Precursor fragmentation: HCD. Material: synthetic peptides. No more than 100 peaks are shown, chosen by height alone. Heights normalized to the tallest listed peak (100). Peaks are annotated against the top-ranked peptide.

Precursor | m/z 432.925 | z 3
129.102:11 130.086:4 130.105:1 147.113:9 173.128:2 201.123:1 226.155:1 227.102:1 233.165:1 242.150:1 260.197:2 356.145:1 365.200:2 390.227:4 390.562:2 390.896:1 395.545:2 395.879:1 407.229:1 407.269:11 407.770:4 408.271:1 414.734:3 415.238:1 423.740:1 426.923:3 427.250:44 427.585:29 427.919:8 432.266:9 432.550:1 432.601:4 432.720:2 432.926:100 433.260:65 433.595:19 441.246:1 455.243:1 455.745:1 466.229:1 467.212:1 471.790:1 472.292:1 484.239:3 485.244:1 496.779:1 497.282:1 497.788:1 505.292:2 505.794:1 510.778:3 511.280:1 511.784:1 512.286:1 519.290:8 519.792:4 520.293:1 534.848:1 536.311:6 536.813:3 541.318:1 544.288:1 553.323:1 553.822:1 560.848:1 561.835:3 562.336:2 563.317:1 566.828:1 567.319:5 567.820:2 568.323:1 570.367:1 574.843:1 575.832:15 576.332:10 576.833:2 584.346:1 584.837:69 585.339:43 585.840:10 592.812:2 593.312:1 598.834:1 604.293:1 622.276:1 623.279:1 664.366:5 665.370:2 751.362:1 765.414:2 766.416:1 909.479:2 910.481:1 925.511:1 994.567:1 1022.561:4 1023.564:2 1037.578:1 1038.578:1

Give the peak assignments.
y1 (147.113); y2 (260.197); y8++ (407.269); y9++ (471.790); y10++ (536.311); y11++ (584.837); y11+++ (390.227); b2 (226.155); b4 (484.239); b10 (1037.578); b10++ (519.290); b11++ (575.832); y1-H2O (129.102); y1-NH3 (130.086); b4-H2O (466.229); b4-NH3 (467.212); b10-NH3++ (510.778); b11-H2O++ (566.828); b11-NH3++ (567.319); precursor-H2O+++ (426.923); precursor-NH3+++ (427.250); precursor+++ (432.926); int PE (227.102); int PEE (356.145); y1-H2O iso1 (130.105); y11+++ iso1 (390.562); y11+++ iso2 (390.896); y8++ iso1 (407.770); y8++ iso2 (408.271); precursor-NH3+++ iso1 (427.585); precursor-NH3+++ iso2 (427.919); precursor+++ iso1 (433.260); precursor+++ iso2 (433.595); y9++ iso1 (472.292); b4 iso1 (485.244); b10-NH3++ iso1 (511.280); b10-NH3++ iso2 (511.784); b10-NH3++ iso3 (512.286); b10++ iso1 (519.792); b10++ iso2 (520.293); y10++ iso1 (536.813); b11-NH3++ iso1 (567.820); b11-NH3++ iso2 (568.323); b11++ iso1 (576.332); b11++ iso2 (576.833); y11++ iso1 (585.339); y11++ iso2 (585.840); b10 iso1 (1038.578)

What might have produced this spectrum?
1. KPEEIRGGGLLK	0.99